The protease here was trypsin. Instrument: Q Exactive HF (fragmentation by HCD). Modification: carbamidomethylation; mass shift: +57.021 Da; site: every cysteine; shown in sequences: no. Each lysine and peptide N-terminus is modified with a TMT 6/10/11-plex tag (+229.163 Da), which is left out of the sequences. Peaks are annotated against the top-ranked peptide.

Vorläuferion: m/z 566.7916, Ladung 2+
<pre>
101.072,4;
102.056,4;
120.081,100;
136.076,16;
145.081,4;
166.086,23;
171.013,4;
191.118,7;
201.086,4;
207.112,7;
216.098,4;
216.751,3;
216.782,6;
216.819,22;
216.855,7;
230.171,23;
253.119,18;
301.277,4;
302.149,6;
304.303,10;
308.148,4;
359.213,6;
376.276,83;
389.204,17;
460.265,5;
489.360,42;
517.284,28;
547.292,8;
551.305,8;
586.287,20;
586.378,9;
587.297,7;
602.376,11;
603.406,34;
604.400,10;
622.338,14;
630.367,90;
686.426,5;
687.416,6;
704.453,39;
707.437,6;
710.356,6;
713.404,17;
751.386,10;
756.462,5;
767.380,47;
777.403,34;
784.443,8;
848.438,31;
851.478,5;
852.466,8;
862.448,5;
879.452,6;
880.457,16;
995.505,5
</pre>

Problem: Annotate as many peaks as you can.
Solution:
y1: 166.086
y2: 253.119
y5: 586.287
b1: 359.213
b2: 460.265
b3: 547.292
b4: 710.356
b5: 767.380
b6: 880.457
b6-H2O: 862.448
a6: 852.466
Imm-E: 102.056
Imm-F: 120.081
Imm-Y: 136.076
whole tag: 230.171

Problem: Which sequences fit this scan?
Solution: ETSYGLSF, 99%